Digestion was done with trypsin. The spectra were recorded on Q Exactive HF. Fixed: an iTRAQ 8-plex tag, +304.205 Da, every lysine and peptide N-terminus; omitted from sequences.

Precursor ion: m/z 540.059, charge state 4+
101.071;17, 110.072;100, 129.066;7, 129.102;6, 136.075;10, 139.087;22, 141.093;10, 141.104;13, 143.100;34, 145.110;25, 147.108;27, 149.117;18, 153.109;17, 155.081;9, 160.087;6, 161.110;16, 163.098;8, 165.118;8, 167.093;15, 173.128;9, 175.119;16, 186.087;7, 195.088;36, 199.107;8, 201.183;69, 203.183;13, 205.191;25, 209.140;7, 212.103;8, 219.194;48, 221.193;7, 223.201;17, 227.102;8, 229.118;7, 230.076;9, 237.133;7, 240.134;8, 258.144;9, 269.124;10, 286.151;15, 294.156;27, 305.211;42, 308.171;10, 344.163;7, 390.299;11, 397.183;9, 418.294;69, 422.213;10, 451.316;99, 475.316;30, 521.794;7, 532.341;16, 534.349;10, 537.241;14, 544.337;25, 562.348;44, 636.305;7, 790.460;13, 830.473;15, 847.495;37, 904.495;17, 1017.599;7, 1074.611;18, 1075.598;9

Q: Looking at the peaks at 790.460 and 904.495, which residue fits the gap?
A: For a gap of 114.035, the match is asparagine (N), with residue mass 114.043.

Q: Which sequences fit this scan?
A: IGSLDNIGHVPGGGQK
Estimated probability: 0.99

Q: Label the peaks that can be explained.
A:
mz,ion
451.316,y1 +K
847.495,y6
418.294,b1 +I
475.316,b2 +G
562.348,b3 +S
790.460,b5 +LD
904.495,b6 +N
1017.599,b7 +I
1074.611,b8 +G
830.473,y6-NH3
544.337,b3-H2O
390.299,a1
534.349,a3
212.103,int PGG
240.134,int GSL-H2O
258.144,int GSL
269.124,int PGGG
294.156,int GHV
308.171,int IGH
397.183,int PGGGQ
422.213,int NIGH
101.071,imm. Q
110.072,imm. H
305.211,tag ion

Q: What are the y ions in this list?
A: y1 and y6.

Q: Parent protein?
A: Microtubule-associated protein (A0A3Q1GZZ7), residues 377 to 392 (not unique: other genes encoding it, 5).

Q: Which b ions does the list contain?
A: b1, b2, b3, b5, b6, b7 and b8.

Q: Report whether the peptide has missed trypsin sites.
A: None.